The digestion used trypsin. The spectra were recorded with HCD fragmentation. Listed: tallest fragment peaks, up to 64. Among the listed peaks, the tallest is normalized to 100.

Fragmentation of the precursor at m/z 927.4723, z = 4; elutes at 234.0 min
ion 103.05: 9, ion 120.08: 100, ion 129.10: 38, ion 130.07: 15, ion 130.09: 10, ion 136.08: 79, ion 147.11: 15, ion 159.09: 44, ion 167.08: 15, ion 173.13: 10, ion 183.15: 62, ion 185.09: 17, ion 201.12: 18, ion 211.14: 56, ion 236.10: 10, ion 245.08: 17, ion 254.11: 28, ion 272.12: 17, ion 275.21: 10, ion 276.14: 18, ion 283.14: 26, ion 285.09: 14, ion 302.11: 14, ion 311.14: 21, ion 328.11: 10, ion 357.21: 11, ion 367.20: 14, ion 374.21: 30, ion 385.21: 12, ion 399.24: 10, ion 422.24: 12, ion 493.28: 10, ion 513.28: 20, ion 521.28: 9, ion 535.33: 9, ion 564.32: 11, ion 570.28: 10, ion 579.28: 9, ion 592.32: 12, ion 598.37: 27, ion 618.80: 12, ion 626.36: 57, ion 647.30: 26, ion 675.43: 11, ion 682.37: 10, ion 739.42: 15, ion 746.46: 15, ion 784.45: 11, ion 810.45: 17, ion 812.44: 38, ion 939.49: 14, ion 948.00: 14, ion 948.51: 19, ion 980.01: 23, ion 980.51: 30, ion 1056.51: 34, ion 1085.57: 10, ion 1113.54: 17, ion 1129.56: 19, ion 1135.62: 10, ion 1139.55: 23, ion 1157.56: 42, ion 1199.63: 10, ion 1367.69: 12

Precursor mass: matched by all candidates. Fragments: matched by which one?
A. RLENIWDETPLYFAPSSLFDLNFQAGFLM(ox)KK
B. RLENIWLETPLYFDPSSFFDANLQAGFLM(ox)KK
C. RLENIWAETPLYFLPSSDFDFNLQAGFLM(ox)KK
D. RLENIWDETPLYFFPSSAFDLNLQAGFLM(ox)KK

Best fit: A

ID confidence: 0.99
Fragment ions:
ion	m/z
y(1)	147.11
y(2)	275.21
y(3)	422.24
y(4)	535.33
y(6)	739.42
y(7)	810.45
y(9)	1085.57
y(10)	1199.63
y(15)+++	592.32
y(17)++	980.01
b(3)	399.24
b(4)	513.28
b(5)	626.36
b(6)	812.44
b(8)	1056.51
b(9)	1157.56
b(9)++	579.28
b(11)	1367.69
y(1)-H2O	129.10
y(1)-NH3	130.09
y(7)-CH4SO	746.46
y(10)-CH4SO	1135.62
y(17)-CH4SO++	948.00
b(9)-H2O	1139.55
b(9)-H2O++	570.28
b(10)-H2O++	618.80
a(5)	598.37
a(6)	784.45
a(9)	1129.56
int. PS-H2O	167.08
int. SL-CO	173.13
int. PL-CO	183.15
int. PS	185.09
int. SL	201.12
int. PL	211.14
int. DE	245.08
int. PSS-H2O	254.11
int. PSS	272.12
int. FQ	276.14
int. YF-CO	283.14
int. WD	302.11
int. YF	311.14
int. PLY	374.21
int. PSSL	385.21
int. PLYF	521.28
int. PSSLFD	647.30
immonium F	120.08
immonium Y	136.08
immonium W	159.09
y(17)-CH4SO++ isotope	948.51
y(17)++ isotope	980.51